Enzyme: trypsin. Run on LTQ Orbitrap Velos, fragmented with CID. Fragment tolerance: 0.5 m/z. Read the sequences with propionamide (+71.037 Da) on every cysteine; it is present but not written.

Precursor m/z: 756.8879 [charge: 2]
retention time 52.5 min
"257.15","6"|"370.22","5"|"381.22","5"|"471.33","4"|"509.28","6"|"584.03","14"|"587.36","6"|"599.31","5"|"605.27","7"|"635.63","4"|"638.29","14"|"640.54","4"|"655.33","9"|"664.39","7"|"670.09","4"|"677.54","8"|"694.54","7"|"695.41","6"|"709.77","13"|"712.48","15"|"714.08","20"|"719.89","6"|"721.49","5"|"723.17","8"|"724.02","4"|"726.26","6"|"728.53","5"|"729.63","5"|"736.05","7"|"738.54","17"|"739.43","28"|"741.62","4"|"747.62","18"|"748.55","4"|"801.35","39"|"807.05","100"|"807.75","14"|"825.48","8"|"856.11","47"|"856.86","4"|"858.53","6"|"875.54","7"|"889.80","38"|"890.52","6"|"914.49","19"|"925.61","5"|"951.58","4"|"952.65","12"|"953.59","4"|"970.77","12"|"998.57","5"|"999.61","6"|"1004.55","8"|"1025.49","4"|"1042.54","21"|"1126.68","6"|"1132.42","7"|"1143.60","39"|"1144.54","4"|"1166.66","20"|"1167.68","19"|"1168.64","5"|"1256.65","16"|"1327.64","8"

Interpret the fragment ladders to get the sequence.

The precursor ion at m/z 756.8879 carries charge 2+, so its neutral mass is 1511.761 Da.

The y ladder begins at 19.018 (water plus a proton) and is read from the C-terminus:
y 381.22: +362.20 = a gap, not read here
y 509.28: +128.06 = K/Q
y 638.29: +129.01 = E
y 801.35: +163.06 = Y
y 914.49: +113.14 = L/I
y 1042.54: +128.05 = K/Q
y 1143.60: +101.06 = T
y 1256.65: +113.05 = L/I
y 1327.64: +70.99 = A
MH+ - last y ion: 185.13 = maybe A + N, or G + K/Q; order not shown

The b-ion series, read from the N-terminus, with a start of 1.007 (one proton):
b 257.15: +256.14 = maybe K/Q + K/Q
b 370.22: +113.07 = L/I
b 471.33: +101.11 = T
b 599.31: +127.98 = K/Q
b 712.48: +113.17 = L/I
b 875.54: +163.06 = Y
b 1004.55: +129.01 = E

These singly charged ions give only part of the sequence: [185.13 Da]ALT(K/Q)LYE(K/Q)[362.20 Da]. Read L as L or I.

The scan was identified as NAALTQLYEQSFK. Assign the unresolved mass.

- NA: calculated 185.080, observed 185.13
- SFK: calculated 362.195, observed 362.20
The whole peptide comes to 1511.762 Da, against 1511.761 measured.

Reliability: secure, 99%
Explained peaks: 381.22: y3, 509.28: y4, 638.29: y5, 801.35: y6, 914.49: y7, 1042.54: y8, 1143.60: y9, 1256.65: y10, 1327.64: y11, 664.39: y11²⁺, 257.15: b3, 370.22: b4, 471.33: b5, 599.31: b6, 712.48: b7, 875.54: b8, 1004.55: b9, 1025.49: y8-NH3, 655.33: y11-H2O²⁺, 694.54: b7-H2O, 858.53: b8-NH3, 1144.54: y9 13C